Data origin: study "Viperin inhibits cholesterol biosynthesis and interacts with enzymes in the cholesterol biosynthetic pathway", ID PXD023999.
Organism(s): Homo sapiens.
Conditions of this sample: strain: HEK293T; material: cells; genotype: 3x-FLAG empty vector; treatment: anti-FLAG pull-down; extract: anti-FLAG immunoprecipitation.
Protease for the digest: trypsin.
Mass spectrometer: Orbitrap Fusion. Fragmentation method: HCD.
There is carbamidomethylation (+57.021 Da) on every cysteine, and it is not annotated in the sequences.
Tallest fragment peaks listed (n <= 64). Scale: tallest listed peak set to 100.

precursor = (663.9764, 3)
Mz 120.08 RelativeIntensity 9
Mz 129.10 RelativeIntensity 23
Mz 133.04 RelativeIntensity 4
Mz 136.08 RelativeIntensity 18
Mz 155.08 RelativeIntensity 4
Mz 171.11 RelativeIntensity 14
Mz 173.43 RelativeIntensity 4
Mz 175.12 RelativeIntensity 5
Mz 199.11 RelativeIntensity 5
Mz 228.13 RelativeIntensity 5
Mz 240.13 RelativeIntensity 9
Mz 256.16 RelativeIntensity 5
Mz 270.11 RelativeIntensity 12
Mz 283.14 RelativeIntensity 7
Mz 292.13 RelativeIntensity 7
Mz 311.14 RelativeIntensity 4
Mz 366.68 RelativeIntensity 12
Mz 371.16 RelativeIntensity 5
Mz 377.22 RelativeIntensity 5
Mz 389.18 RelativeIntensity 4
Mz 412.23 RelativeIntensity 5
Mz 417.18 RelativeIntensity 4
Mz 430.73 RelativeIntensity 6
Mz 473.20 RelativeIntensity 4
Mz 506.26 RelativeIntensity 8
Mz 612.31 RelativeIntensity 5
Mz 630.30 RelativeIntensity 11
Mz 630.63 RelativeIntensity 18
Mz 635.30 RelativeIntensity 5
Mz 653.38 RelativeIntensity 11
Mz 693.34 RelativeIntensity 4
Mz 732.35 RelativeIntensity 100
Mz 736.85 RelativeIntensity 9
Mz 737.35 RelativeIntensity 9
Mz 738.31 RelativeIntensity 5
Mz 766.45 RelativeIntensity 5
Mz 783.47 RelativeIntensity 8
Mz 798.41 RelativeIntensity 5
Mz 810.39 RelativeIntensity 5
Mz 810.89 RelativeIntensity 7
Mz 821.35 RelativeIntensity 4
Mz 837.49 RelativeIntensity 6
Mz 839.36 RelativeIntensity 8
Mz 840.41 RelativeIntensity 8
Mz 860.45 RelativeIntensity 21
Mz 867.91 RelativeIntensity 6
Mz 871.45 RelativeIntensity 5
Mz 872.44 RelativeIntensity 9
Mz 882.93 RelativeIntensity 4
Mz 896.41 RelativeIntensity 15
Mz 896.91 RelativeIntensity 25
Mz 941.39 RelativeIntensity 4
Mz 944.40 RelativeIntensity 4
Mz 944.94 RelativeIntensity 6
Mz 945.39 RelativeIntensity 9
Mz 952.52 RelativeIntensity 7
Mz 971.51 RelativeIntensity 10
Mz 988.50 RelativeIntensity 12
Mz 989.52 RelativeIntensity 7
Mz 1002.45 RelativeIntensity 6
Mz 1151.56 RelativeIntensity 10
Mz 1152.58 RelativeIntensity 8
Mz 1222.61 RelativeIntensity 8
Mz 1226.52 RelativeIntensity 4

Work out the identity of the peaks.
y_1 at 175.12 | y_3 at 377.22 | y_4 at 506.26 | y_5 at 635.30 | y_6 at 732.35 | y_6++ at 366.68 | y_7 at 860.45 | y_7++ at 430.73 | y_8 at 988.50 | y_9 at 1151.56 | y_10 at 1222.61 | y_11++ at 693.34 | y_12++ at 736.85 | y_13++ at 810.39 | y_14++ at 867.91 | y_15++ at 896.41 | y_16++ at 944.94 | y_16+++ at 630.30 | b_2 at 199.11 | b_4 at 371.16 | b_8 at 839.36 | b_8-H2O at 821.35 | a_2 at 171.11 | a_3 at 228.13 | internal-PG at 155.08 | internal-PGD at 270.11 | internal-YQ at 292.13 | internal-PGDF at 417.18 | immonium F at 120.08 | immonium Y at 136.08 | y_16+++ iso1 at 630.63 | y_12++ iso1 at 737.35 | y_13++ iso1 at 810.89 | y_15++ iso1 at 896.91

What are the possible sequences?
TPGDFSYAYQKPEETTR - 99%
Apparently also in the isolation window: GAVTGHEECVDALLQHGAK, charge 3, m/z 664.66; its peaks: y_4 at 412.23 | y_6 at 653.38 | y_7 at 766.45 | y_8 at 837.49 | y_9 at 952.52